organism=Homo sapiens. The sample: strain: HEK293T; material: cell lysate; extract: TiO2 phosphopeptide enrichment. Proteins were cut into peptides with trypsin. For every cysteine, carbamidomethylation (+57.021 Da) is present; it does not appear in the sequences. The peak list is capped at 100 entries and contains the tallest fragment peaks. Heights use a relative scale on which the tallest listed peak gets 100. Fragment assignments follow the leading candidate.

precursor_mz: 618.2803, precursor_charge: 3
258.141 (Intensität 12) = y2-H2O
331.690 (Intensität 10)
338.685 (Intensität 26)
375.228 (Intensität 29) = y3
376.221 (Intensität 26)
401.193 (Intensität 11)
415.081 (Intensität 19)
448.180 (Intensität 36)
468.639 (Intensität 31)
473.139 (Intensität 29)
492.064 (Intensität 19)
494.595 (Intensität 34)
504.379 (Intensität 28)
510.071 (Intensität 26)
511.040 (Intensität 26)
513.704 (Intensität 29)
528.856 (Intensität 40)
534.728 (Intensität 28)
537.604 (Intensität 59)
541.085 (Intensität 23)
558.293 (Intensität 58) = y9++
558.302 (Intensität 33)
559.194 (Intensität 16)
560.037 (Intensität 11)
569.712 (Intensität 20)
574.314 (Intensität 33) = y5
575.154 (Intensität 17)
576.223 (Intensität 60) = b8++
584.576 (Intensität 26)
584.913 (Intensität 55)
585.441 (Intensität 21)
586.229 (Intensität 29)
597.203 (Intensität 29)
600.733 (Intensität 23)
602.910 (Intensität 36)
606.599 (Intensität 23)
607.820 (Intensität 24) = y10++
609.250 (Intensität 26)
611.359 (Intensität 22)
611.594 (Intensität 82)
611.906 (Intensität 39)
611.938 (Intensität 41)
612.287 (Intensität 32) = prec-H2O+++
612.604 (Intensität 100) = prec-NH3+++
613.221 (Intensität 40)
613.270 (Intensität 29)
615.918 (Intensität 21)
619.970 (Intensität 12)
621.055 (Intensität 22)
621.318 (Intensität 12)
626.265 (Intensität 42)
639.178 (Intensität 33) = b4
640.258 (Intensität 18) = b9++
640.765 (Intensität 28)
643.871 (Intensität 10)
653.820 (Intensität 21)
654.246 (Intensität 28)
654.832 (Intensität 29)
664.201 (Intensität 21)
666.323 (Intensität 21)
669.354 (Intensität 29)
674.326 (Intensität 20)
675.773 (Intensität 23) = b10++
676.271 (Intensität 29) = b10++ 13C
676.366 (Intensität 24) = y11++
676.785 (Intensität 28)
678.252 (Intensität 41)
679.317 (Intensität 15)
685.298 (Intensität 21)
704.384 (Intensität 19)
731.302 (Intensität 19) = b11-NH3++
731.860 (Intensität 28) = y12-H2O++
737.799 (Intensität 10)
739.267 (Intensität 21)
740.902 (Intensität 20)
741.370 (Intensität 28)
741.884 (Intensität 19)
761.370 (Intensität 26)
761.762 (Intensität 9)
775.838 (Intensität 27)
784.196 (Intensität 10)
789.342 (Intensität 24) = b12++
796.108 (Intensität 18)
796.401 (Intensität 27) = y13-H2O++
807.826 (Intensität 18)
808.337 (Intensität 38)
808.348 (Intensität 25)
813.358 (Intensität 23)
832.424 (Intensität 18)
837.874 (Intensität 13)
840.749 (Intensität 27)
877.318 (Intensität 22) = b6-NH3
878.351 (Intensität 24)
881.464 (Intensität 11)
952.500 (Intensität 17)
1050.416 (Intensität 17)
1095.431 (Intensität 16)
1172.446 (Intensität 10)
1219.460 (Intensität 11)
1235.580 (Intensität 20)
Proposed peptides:
  Y[Phospho]EEHVREQQAQVEK [very high]
PTMs: phosphorylation on Y1
Calculated monoisotopic mass: 1851.8153 Da
Precursor mass error: +2.1 ppm
Cleavages seen: 8 of 13
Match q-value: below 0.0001
Protein's organism: Homo sapiens
Precursor neutral mass: 1851.819 Da